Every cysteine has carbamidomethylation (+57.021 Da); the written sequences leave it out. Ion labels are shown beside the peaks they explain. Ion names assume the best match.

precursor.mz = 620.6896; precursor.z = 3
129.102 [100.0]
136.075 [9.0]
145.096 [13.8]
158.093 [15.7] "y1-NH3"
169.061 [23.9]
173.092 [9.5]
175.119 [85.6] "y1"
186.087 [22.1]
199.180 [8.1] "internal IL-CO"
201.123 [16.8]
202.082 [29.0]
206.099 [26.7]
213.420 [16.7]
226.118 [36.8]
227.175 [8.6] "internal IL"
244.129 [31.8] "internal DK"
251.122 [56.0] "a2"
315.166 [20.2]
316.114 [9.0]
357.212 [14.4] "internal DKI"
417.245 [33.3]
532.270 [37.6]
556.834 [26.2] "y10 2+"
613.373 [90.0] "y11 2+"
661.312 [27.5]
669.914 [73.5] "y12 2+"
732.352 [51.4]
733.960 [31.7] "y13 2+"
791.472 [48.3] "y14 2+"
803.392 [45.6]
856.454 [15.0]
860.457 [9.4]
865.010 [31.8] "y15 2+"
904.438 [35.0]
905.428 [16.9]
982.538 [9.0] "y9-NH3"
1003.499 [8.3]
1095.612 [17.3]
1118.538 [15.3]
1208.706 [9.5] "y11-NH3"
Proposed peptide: MFDKILIANRGEIALR
Match probability: 0.90
Mods: none; Molecular formula: C83H142N24O22S; Calculated mass: 1859.0451 Da; Intensity explained: 46%; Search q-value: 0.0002; Measured neutral mass: 1859.047 Da
Another precursor seems to contribute: GQSNLLKDVTAAEDLER (3+), giving 186.087: b2, 417.245: y3, 532.270: y4, 661.312: y5, 732.352: y6, 803.392: y7, 856.454: b8, 904.438: y8, 1003.499: y9, 1118.538: y10

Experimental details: Source organism: Hyphomicrobium sp. MC8b. The peptides come from proteins digested with trypsin. Spectrometer: Q Exactive HF.